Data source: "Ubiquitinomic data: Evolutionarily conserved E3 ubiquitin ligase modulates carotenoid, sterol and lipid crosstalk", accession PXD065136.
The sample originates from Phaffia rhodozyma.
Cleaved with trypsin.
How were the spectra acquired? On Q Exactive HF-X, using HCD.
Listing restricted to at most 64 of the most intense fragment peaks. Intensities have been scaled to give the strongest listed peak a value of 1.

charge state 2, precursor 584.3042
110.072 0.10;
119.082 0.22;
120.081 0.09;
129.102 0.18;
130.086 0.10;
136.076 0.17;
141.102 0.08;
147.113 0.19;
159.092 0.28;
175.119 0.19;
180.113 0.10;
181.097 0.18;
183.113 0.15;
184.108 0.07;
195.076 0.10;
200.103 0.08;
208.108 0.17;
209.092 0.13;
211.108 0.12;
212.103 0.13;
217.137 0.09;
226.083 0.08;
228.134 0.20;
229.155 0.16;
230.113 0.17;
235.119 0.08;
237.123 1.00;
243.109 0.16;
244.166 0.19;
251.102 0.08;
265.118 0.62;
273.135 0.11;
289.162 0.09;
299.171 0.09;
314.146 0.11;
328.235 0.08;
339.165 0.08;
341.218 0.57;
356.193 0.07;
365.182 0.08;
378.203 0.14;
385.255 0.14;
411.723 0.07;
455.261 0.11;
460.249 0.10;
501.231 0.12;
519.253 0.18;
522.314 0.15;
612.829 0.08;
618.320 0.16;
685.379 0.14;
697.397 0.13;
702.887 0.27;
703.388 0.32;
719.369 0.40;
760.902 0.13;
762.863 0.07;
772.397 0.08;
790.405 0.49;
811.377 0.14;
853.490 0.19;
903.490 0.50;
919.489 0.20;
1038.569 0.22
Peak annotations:
  175.12 y1 +R
  289.16 y2 +N
  519.25 y4 +TE
  618.32 y5 +V
  719.37 y6 +T
  790.41 y7 +A
  903.49 y8 +L
  265.12 b2 +TY
  378.20 b3 +L
  772.40 y7-H2O
  237.12 a2
  136.08 imm Y
Likeliest peptide: TYLATVTENR (prob. 99%)
Mods: none | Precursor mass error: +0.6 ppm | Share of listed intensity explained: 35% | Backbone bonds with an ion: 7 of 9 | Source protein: assimilatory sulfite reductase (NADPH) (A0A0F7SGE2) | Protein positions: 637-646 | Taxon: Phaffia rhodozyma | Residues whose order the peaks leave open: T1-Y2, T7-E8